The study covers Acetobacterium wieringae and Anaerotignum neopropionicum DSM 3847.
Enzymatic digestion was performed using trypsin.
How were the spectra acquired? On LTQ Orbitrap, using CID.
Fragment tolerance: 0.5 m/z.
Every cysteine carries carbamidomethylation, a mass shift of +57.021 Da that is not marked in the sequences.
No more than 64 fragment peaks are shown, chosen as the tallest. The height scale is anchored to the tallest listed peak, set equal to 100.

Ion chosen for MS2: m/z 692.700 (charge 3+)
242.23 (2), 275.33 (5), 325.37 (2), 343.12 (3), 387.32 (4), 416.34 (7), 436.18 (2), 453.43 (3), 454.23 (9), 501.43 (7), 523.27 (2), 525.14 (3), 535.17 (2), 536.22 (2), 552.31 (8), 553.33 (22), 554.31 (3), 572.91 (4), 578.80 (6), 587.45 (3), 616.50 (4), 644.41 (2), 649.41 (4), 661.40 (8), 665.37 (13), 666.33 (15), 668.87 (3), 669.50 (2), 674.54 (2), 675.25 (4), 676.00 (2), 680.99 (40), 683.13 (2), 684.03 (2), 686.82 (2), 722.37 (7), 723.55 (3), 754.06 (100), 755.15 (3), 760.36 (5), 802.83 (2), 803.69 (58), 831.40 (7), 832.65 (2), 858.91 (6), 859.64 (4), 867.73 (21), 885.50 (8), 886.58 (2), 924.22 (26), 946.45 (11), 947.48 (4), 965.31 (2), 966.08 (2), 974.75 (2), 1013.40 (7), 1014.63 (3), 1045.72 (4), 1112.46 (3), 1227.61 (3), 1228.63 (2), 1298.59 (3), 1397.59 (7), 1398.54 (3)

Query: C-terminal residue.
The residue is lysine (K).

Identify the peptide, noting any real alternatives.
QTLQVLGYQVDAVCPEKK
Estimated confidence: confident
Other possibilities: none close

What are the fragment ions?
754.06 = y13++, 803.69 = y14++, 924.22 = y16++, 553.33 = b5-NH3+, 867.73 = y15++, 666.33 = b6-NH3+, 665.37 = b6-H2O+, 946.45 = y8+, 454.23 = b4-NH3+, 552.31 = b5-H2O+, 661.40 = y5+, 885.50 = b8-H2O+, 501.43 = y4+, 831.40 = y7+, 275.33 = y2+, 760.36 = y6+, 1045.72 = y9+, 947.48 = y8+ iso1, 387.32 = y3-NH3+, 554.31 = b5-NH3+ iso1, 668.87 = y11++, 343.12 = b3+, 587.45 = y10++, 974.75 = y17++, 523.27 = y9++

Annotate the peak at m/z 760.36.
The peak at m/z 760.36 is the ion y6+, which here means the last 6 residues (VCPEKK), charge 1+.

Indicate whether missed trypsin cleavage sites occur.
The missed-cleavage count is 1, with no cut after K17.